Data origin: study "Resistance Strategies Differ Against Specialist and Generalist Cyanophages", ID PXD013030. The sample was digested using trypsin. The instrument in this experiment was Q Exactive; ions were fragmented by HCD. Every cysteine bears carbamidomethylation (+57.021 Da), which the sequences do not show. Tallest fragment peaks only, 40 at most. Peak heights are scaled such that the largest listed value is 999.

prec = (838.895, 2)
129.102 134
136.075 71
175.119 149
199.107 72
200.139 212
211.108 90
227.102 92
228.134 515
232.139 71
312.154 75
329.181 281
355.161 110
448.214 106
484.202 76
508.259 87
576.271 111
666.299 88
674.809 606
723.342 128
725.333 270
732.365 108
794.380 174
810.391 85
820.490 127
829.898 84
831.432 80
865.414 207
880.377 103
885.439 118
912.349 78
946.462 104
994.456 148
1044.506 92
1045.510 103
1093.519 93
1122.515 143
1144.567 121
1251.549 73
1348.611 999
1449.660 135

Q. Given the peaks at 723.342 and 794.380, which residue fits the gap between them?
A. Spacing 71.038 -> alanine (A), residue mass 71.037.

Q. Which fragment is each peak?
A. 175.119 y1 +R, 232.139 y2 +G, 448.214 y4 +SE, 576.271 y5 +Q, 723.342 y6 +F, 794.380 y7 +A, 865.414 y8 +A, 994.456 y9 +E, 1122.515 y10 +Q, 1251.549 y11 +E, 1348.611 y12 +P, 674.809 y12++, 1449.660 y13 +T, 725.333 y13++, 228.134 b2 +NL, 329.181 b3 +T, 211.108 b2-NH3, 312.154 b3-NH3, 200.139 a2, 829.898 p-H2O++, 199.107 internal TP, 227.102 internal PE, 355.161 internal PEQ, 484.202 internal PEQE

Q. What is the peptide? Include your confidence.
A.
#1 NLTPEQEAAFQSEGR [99%]

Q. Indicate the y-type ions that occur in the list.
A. y1, y2, y4, y5, y6, y7, y8, y9, y10, y11, y12 and y13.

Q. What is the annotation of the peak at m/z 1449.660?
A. The peak at m/z 1449.660 is assigned to y13, which represents the last 13 residues (TPEQEAAFQSEGR), charge 1+.